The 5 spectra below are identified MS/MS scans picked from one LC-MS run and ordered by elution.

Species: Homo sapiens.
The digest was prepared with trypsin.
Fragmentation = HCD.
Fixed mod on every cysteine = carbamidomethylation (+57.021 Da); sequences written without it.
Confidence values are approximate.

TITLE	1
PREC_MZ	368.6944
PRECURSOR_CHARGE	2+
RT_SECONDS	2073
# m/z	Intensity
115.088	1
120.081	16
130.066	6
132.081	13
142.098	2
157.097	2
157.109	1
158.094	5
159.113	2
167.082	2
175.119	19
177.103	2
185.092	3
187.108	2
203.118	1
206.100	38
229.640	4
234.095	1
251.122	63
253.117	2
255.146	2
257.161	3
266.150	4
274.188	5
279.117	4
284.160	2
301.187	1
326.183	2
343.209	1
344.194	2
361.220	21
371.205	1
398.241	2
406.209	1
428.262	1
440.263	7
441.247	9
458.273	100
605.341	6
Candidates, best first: {"MFPSVR": "99%"}
Precursor mass error: +0.6 ppm
Share of listed intensity explained: 78%
Taxon: Homo sapiens
Measured neutral mass: 735.374 Da
Peaks accounted for: {"120.081": "imm(F)", "157.097": "PS-CO internal", "157.109": "y1-H2O", "158.094": "y1-NH3", "159.113": "SV-CO internal", "167.082": "PS-H2O internal", "175.119": "y1", "185.092": "PS internal", "187.108": "SV internal", "229.640": "y4(2+)", "251.122": "a2", "257.161": "y2-NH3", "266.150": "PSV-H2O internal", "274.188": "y2", "279.117": "b2", "284.160": "PSV internal", "343.209": "y3-H2O", "344.194": "y3-NH3", "361.220": "y3", "440.263": "y4-H2O", "441.247": "y4-NH3", "458.273": "y4", "605.341": "y5"}

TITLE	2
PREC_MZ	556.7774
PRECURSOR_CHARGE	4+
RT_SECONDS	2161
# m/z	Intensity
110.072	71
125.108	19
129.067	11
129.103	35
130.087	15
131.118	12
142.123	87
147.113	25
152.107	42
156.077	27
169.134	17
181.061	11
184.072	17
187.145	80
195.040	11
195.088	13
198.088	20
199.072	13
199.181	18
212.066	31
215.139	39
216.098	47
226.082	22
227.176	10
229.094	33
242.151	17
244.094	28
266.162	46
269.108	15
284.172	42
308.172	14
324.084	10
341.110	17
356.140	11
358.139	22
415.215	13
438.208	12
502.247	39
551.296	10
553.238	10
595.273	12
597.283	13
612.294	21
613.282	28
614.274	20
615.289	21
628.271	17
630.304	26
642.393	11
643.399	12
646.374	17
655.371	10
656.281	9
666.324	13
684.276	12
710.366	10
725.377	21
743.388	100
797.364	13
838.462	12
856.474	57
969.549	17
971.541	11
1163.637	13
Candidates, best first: {"LTNNEMDDKGHIILQSMHK": "99%"}
Precursor mass error: +1.3 ppm
Share of listed intensity explained: 66%
Taxon: Homo sapiens
Measured neutral mass: 2223.080 Da
Peaks accounted for: {"110.072": "imm(H)", "129.103": "y1-H2O", "130.087": "y1-NH3", "147.113": "y1", "187.145": "a2", "195.088": "GH internal", "198.088": "TN-H2O internal", "199.181": "II-CO internal", "215.139": "b2", "216.098": "TN internal", "226.082": "NE-H2O internal", "227.176": "II internal", "229.094": "NN internal", "242.151": "LQ internal", "244.094": "NE internal", "266.162": "y2-H2O", "269.108": "MH internal", "284.172": "y2", "308.172": "GHI internal", "356.140": "SMH internal", "358.139": "NNE internal", "415.215": "y3", "438.208": "DKGH internal", "502.247": "y4", "612.294": "y5-H2O", "613.282": "y5-NH3", "628.271": "b11(2+)", "630.304": "y5", "646.374": "y11(2+)", "725.377": "y6-H2O", "743.388": "y6", "838.462": "y7-H2O", "856.474": "y7", "969.549": "y8", "1163.637": "y10"}

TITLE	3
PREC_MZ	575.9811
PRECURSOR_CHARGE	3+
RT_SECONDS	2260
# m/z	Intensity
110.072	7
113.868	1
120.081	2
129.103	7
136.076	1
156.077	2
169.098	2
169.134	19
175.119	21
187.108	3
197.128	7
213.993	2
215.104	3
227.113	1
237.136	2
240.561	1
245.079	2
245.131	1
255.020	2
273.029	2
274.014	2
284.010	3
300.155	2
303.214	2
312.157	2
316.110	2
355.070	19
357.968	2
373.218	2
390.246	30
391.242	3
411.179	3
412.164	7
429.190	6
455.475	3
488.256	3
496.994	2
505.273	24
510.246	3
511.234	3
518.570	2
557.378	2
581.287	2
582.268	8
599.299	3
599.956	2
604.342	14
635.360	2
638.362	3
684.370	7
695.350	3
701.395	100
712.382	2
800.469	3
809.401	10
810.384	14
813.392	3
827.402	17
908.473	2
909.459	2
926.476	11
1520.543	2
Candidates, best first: {"QYHVAIDVVPVDSKR": "99%"}
Precursor mass error: +0.3 ppm
Share of listed intensity explained: 81%
Taxon: Homo sapiens
Measured neutral mass: 1724.921 Da
Peaks accounted for: {"110.072": "imm(H)", "136.076": "imm(Y)", "169.134": "VP-CO internal", "175.119": "y1", "187.108": "DV-CO internal", "197.128": "VP internal", "215.104": "DV internal", "237.136": "HV internal", "300.155": "b5(2+)", "303.214": "y2", "312.157": "PVD internal", "373.218": "y3-NH3", "390.246": "y3", "411.179": "b3-H2O", "412.164": "b3-NH3", "429.190": "b3", "505.273": "y4", "510.246": "b4-H2O", "511.234": "b4-NH3", "581.287": "b5-H2O", "582.268": "b5-NH3", "599.299": "b5", "604.342": "y5", "684.370": "y6-NH3", "695.350": "b6-NH3", "701.395": "y6", "712.382": "b6", "800.469": "y7", "809.401": "b7-H2O", "810.384": "b7-NH3", "827.402": "b7", "908.473": "b8-H2O", "909.459": "b8-NH3", "926.476": "b8"}

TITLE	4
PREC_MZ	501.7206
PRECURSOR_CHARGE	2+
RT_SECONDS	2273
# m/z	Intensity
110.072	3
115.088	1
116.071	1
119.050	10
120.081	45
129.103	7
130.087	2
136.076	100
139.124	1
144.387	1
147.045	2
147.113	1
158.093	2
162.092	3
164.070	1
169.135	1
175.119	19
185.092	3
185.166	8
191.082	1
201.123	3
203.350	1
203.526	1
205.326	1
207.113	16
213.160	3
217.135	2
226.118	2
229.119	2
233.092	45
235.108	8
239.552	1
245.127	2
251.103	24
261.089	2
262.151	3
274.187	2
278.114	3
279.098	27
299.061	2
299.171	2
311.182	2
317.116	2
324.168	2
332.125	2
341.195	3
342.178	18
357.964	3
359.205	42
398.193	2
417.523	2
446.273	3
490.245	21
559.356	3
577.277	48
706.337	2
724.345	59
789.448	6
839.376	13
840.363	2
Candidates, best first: {"YN(+0.98)FSMPSR": "99%"}
Precursor mass error: -1.0 ppm
Share of listed intensity explained: 76%
Taxon: Homo sapiens
Measured neutral mass: 1001.427 Da
Peaks accounted for: {"120.081": "imm(F)", "136.076": "imm(Y)", "158.093": "y1-NH3", "175.119": "y1", "185.092": "PS internal", "207.113": "FS-CO internal", "235.108": "FS internal", "245.127": "y2-NH3", "251.103": "a2", "261.089": "b2-H2O", "262.151": "y2", "279.098": "b2", "341.195": "y3-H2O", "342.178": "y3-NH3", "359.205": "y3", "490.245": "y4", "577.277": "y5", "706.337": "y6-H2O", "724.345": "y6", "839.376": "y7"}

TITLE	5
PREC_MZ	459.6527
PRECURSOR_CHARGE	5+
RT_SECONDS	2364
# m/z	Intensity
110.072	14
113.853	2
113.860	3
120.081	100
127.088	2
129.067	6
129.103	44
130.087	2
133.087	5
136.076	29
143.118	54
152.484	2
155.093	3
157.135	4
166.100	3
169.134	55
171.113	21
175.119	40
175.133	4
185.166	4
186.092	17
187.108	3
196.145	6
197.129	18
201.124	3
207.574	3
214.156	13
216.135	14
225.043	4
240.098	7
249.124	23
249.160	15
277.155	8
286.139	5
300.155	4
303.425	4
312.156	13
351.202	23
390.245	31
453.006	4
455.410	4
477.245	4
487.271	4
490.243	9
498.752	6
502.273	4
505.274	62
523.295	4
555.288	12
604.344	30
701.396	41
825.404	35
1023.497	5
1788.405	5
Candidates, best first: {"GLDPGKQYHVAIDVVPVDSKR as its M+1 isotope": "90%"}
Share of listed intensity explained: 55%
Taxon: Homo sapiens
Measured neutral mass: 2293.227 Da (M+1 peak)
Peaks accounted for: {"110.072": "imm(H)", "136.076": "imm(Y)", "143.118": "a2", "169.134": "VP-CO internal", "171.113": "b2", "175.119": "y1", "197.129": "VP internal", "216.135": "SK internal", "286.139": "b3", "300.155": "AID internal", "312.156": "PVD internal", "351.202": "y6(2+)", "390.245": "y3", "477.245": "GKQY internal", "498.752": "b9(2+)", "505.274": "y4", "604.344": "y5", "701.396": "y6"}